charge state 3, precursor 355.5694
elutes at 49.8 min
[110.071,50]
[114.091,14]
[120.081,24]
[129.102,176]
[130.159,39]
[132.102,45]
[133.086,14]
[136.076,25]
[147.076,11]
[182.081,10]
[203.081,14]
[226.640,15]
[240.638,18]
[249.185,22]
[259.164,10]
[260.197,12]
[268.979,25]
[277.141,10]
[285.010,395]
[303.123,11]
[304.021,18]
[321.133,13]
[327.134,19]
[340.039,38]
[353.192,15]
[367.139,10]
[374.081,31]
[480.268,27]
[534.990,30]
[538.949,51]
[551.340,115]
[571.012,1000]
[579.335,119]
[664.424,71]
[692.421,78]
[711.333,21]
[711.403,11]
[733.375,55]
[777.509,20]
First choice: HRVSVILKL, probability 90%
Modified residues: none
Error: -0.2 ppm
Share of listed intensity explained: 21%
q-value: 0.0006
From protein: Tryptophan 2,3-dioxygenase (TDO2, P48775)
Species: Homo sapiens
Neutral mass: 1063.686 Da
Assignments: 110.071 immonium H; 114.091 y1-H2O+; 132.102 y1+; 240.638 b4++; 260.197 y2+; 277.141 b2-NH3+; 480.268 b4+; 551.340 a5+; 579.335 b5+; 664.424 a6+; 692.421 b6+

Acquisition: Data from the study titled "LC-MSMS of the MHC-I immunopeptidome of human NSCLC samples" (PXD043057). The sample under study is from Homo sapiens. Recorded for this sample: material: lung tumor tissue; clinical group: non-small cell lung carcinoma; extract: MHC class I immunoprecipitation (W6/32), eluted peptides. Prep note: protease digestion skipped. Measurements were performed with orbitrap as the instrument.